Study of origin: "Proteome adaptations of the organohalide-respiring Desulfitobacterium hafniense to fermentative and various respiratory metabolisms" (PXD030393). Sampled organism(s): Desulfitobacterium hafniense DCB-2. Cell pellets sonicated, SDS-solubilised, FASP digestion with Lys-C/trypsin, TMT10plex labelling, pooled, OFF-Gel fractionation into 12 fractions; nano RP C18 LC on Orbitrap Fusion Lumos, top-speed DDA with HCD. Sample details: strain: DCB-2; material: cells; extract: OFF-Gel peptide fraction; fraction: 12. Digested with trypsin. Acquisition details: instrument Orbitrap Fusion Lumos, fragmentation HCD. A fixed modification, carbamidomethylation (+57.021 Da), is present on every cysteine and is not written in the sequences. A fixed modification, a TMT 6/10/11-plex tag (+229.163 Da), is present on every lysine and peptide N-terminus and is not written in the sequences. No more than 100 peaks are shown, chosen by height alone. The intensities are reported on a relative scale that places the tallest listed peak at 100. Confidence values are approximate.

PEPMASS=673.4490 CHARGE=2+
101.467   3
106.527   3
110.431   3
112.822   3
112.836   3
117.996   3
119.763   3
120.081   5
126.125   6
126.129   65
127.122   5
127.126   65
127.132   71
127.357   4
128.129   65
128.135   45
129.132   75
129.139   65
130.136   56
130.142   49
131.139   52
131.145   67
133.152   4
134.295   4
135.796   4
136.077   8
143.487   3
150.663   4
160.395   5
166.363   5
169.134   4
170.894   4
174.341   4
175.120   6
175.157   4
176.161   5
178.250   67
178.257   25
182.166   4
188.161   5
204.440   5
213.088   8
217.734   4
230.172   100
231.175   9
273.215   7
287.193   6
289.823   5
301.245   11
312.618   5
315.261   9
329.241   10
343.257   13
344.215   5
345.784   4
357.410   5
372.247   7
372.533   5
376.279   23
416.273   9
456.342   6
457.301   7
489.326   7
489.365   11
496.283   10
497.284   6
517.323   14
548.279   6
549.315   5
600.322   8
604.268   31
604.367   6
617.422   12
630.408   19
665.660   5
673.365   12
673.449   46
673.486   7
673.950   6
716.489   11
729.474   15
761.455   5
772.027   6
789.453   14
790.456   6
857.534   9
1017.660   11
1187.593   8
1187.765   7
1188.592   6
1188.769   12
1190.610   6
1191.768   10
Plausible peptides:
#1 VSTLVQLK (99%)
PTMs: only the fixed ones; Precursor error: +6.5 ppm; Explained intensity: 69%; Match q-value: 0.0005; Species: Desulfitobacterium hafniense; Neutral mass: 1344.883 Da
Identified fragments:
y1	376.279
y2	489.365
y3	617.422
y4	716.489
y7	1017.660
b1	329.241
b2	416.273
b3	517.323
b4	630.408
b5	729.474
b6	857.534
y6-NH3²⁺	457.301
a1	301.245
a3	489.326
parent²⁺	673.449
cleaved tag	230.172
reporter ion	126.125
reporter ion	126.129
reporter ion	127.122
reporter ion	127.126
reporter ion	127.132
reporter ion	128.129
reporter ion	128.135
reporter ion	129.132
reporter ion	129.139
reporter ion	130.136
reporter ion	130.142
reporter ion	131.139
reporter ion	131.145
cleaved tag 13C	231.175
parent²⁺ 13C	673.950